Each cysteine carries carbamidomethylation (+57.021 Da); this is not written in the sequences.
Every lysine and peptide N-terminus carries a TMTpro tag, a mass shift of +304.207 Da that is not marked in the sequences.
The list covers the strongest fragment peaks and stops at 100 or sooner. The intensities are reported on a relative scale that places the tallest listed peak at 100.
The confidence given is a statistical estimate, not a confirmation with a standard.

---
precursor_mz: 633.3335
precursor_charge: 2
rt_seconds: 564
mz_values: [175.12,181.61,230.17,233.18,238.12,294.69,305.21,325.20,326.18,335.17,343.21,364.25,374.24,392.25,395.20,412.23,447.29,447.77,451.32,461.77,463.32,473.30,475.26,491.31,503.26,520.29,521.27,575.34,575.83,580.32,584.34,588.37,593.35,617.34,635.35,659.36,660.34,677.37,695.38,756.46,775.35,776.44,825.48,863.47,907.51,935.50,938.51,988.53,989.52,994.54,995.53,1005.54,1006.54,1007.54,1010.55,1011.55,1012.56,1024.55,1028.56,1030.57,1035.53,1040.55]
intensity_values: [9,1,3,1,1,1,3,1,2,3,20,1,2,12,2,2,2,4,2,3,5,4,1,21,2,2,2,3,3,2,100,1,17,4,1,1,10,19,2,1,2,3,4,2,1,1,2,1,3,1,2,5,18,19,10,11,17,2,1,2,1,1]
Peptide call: SVPPAS[Phospho]PAR
Confidence: near certain
Mods: phosphorylation on S6 | Calculated monoisotopic mass: 1264.6501 Da | Precursor mass error: +1.8 ppm | Share of listed intensity explained: 55% | Cleavages seen: 6 of 8 | Protein match: Scavenger receptor class F member 2 (SCARF2, Q96GP6) | Residues: 811-819 | Order not shown by the fragments: P4-A5, P7-A8
Annotated peaks: y1 175.12, intact tag 305.21, y3-H2O 325.20, y3-NH3 326.18, y3 343.21, a1 364.25, b1 392.25, y4-H3PO4 412.23, a2 463.32, b2-H2O 473.30, b2 491.31, y6-H3PO4 580.32, p-H3PO4^2 584.34, b3 588.37, y7-H3PO4 677.37, b5 756.46, y7 775.35, y8-H3PO4 776.44, b6-H3PO4 825.48

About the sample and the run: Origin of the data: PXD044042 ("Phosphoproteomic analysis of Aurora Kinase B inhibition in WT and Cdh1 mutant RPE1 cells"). Organism: Homo sapiens. Experimental condition: strain: RPE1; material: cells; tmt mix: wild type and Cdh1 mutant, barasertib and untreated. Cleaved with trypsin. Which instrument and fragmentation? Orbitrap Eclipse and HCD.